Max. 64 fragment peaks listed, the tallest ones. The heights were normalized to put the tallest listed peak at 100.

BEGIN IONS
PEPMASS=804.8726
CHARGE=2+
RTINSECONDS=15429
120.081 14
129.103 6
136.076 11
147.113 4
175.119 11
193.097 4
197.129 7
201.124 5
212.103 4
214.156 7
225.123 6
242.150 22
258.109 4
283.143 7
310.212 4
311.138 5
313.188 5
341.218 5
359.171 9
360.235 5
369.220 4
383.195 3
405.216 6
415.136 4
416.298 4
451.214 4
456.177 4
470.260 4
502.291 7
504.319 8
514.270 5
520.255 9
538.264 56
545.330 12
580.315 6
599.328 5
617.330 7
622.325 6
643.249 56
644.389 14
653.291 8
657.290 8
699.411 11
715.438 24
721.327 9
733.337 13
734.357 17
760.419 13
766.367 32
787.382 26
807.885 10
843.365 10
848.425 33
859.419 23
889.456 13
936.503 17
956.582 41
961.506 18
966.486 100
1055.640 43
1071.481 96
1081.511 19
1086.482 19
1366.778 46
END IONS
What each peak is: y1+ +R 175.119, y4+ +SFE 538.264, y5+ +D 653.291, y6+ +L 766.367, y8+ +SL 966.486, y9+ +D 1081.511, b3+ +C[Pyro-carbamidomethyl]RD 415.136, b5+ +LD 643.249, b7+ +SL 843.365, b9+ +LD 1071.481, y4-H2O+ 520.255, internal-SL 201.124, F immonium 120.081
Possible identities: {"C[Pyro-carbamidomethyl]RDLDSLLDSFER": 0.70, "anything else": 0.30}

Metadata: Organisms in this study: Homo sapiens and Toxoplasma gondii RH. Recorded for this sample: strain: RH AP2XII-1 mAID / AP2XI-2 mAID; material: infected human foreskin fibroblast cells; genotype: AP2XII-1 and AP2XI-2 conditional double knockdown (auxin-inducible degron); treatment: indole-3-acetic acid (AP2 depletion); time: 48 h; medium: DMEM with 10% fetal bovine serum. Proteolysis: trypsin. Measurements were performed with Q Exactive HF as the instrument.